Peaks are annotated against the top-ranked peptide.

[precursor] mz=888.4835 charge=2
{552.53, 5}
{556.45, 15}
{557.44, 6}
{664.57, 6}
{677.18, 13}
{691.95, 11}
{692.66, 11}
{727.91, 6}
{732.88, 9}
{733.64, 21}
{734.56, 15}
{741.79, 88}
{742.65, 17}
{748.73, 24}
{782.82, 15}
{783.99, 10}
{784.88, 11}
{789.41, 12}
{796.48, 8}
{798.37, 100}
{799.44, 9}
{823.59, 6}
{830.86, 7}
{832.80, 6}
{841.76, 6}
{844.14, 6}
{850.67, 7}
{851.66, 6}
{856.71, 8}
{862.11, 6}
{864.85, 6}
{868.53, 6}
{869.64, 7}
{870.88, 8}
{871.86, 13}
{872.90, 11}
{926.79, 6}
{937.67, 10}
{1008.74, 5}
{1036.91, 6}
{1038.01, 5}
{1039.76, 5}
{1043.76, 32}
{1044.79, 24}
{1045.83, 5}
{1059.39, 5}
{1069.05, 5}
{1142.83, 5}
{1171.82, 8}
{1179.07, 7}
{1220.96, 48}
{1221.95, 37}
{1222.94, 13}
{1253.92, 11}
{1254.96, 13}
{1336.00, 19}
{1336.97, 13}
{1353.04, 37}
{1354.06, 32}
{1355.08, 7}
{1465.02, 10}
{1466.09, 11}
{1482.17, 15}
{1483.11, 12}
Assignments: 733.64 y6, 1036.91 y8, 1220.96 y10, 1465.02 y12, 782.82 y13++, 556.45 b5, 1043.76 b9, 1253.92 b11, 1353.04 b12, 677.18 b12++, 1482.17 b13, 741.79 b13++, 798.37 b14++, 869.64 b8-H2O, 1336.00 y11 or b12-NH3, 557.44 b5 isotope, 1044.79 b9 isotope, 1221.95 y10 isotope, 1354.06 b12 isotope, 1466.09 y12 isotope, 1483.11 b13 isotope
Candidate sequences:
* VLVEDPSFRPLVELY (confident, 99%)
Bond coverage: 9 of 14; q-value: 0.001; Precursor neutral mass: 1774.952 Da; Peptide ends: one end was not made by the enzyme

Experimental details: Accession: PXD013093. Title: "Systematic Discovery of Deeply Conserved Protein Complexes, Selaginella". Taxonomy: Selaginella moellendorffii. Recorded for this sample: run type: fraction series; material: green tissue; extract: native protein extract, size exclusion chromatography; fraction: SEC fraction 26. The proteins had been digested by trypsin. Analysis was carried out on Orbitrap Fusion Lumos. Fragment tolerance: 0.5 m/z.